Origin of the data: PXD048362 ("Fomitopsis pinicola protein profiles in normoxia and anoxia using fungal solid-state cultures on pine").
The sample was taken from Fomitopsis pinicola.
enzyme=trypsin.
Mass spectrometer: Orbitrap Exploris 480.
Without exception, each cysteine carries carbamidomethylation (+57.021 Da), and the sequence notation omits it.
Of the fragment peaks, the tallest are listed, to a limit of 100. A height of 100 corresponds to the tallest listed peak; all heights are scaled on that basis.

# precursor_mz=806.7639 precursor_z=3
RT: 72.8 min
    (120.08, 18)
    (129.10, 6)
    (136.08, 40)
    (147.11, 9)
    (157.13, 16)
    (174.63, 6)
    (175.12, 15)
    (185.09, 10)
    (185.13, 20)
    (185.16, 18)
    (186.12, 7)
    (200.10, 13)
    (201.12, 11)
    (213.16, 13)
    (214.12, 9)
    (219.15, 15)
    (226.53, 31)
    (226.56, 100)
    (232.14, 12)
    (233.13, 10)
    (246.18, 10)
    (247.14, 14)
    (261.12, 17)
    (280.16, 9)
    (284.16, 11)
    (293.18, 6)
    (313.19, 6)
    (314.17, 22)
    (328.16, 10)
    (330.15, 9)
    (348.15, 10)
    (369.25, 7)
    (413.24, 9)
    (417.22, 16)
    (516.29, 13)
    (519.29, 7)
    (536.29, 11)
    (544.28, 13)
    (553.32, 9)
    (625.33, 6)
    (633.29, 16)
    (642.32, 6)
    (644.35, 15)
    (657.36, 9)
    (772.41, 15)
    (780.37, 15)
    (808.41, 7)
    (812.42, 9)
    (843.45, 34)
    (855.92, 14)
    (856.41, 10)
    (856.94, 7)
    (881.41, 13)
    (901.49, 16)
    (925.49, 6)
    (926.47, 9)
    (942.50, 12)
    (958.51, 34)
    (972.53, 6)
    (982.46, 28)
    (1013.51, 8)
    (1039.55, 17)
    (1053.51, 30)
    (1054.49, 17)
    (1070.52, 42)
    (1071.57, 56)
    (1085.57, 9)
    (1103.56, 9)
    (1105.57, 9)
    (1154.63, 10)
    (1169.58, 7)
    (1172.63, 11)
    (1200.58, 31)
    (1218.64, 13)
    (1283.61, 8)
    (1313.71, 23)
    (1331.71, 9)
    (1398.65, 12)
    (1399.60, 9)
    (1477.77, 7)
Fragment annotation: immonium Y = 136.08; y1 = 175.12; a2 = 185.16; b2 = 213.16; y2 = 232.14; int AQQ = 328.16; y4 = 417.22; y5 = 516.29; y6 = 644.35; b11²⁺ = 657.36; y7 = 772.41; y8 = 843.45; y9-NH3 = 925.49; y9 = 942.50; b19-NH3²⁺ = 1085.57; y19²⁺ = 1103.56; y10 = 1105.57; b11 = 1313.71
Interpretation: IVEPYRVVEVEYVAQQVGQGR 99%
Mods: none
Formula: C108H172N30O33
Error: -0.2 ppm
Intensity explained: 23%
Cleavages seen: 10 of 20
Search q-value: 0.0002
Order not shown by the fragments: I1-V2, E3-E11, G18-Q19
Probably mixed in: YPSIFVVNVDNVGSNQMHQIR [z=3] - b2 = 261.12; y6 = 812.42; y7 = 926.47; y9 = 1070.52; y10 = 1169.58; y12 = 1398.65